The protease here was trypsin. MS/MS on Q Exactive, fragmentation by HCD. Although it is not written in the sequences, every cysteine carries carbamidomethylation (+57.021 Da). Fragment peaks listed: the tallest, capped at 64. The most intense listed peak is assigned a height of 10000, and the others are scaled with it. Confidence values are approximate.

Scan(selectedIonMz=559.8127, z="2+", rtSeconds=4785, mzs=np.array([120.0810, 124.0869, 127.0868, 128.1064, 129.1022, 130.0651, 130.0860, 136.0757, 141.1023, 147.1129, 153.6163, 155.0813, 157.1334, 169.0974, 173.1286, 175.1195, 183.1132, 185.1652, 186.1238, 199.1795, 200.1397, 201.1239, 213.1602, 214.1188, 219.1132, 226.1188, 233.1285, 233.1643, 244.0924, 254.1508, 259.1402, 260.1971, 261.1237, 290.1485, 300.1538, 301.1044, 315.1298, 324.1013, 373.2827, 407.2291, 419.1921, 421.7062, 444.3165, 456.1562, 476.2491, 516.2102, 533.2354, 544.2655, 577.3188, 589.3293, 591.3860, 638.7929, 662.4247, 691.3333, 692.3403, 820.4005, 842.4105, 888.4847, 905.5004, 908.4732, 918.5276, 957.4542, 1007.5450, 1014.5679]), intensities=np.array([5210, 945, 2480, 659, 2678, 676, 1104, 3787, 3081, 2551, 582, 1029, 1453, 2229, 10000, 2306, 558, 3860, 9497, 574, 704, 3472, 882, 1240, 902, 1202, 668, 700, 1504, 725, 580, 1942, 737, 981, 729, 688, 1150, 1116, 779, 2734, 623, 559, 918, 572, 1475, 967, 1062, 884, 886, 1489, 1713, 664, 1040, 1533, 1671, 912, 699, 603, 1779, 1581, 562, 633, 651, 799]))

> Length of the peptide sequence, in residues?
Residues: 10.

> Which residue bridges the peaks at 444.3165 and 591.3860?
The spacing of 147.0695 matches phenylalanine (F), whose residue mass is 147.0684.

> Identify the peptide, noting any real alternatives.
NVNEAFAILK
Confidence: 0.99
Other contenders: none

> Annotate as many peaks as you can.
147.1129 = y1 | 260.1971 = y2 | 373.2827 = y3 | 444.3165 = y4 | 591.3860 = y5 | 662.4247 = y6 | 214.1188 = b2 | 129.1022 = y1-H2O | 130.0860 = y1-NH3 | 888.4847 = y8-NH3 | 842.4105 = b8-NH3 | 186.1238 = a2 | 290.1485 = int AFA | 315.1298 = int NEA | 419.1921 = int EAFA | 120.0810 = imm F

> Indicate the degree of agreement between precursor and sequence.
The m/z calculates to 559.8139, so the error is -2.1 ppm.

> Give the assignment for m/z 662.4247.
That peak, m/z 662.4247, is y6: the last 6 residues (AFAILK), charge 1+.

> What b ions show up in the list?
b2.

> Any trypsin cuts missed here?
Zero missed sites.